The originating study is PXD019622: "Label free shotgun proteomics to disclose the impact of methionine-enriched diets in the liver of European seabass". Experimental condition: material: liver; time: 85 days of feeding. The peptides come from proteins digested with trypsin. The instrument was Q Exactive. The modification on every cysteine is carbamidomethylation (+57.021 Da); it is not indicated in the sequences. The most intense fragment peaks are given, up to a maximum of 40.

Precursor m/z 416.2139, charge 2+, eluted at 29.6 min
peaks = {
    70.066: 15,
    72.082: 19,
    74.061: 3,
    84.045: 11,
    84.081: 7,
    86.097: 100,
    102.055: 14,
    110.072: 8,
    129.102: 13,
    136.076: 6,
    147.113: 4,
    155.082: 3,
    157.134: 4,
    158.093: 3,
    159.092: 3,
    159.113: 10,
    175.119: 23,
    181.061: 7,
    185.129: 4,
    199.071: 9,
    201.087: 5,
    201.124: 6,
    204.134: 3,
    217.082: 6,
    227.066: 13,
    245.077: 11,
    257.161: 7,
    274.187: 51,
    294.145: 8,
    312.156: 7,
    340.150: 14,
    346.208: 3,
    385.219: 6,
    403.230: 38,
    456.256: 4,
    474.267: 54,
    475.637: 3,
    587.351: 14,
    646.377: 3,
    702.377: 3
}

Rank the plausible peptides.
* EDLAEVR	near certain, 99%

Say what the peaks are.
175.119 = y1 +R | 274.187 = y2 +V | 403.230 = y3 +E | 474.267 = y4 +A | 587.351 = y5 +L | 702.377 = y6 +D | 245.077 = b2 +ED | 158.093 = y1-NH3 | 257.161 = y2-NH3 | 385.219 = y3-H2O | 456.256 = y4-H2O | 227.066 = b2-H2O | 340.150 = b3-H2O | 102.055 = a1 | 217.082 = a2 | 157.134 = internal-LA-CO | 185.129 = internal-LA | 201.087 = internal-AE | 72.082 = Imm-V | 84.045 = Imm-E-H2O | 86.097 = Imm-L/I

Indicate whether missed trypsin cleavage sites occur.
None present.

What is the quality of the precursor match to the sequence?
We calculate m/z 416.2140, so the error is -0.2 ppm.

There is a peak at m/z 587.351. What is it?
m/z 587.351 represents y5, namely the last 5 residues (LAEVR), charge 1+.

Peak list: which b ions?
b2.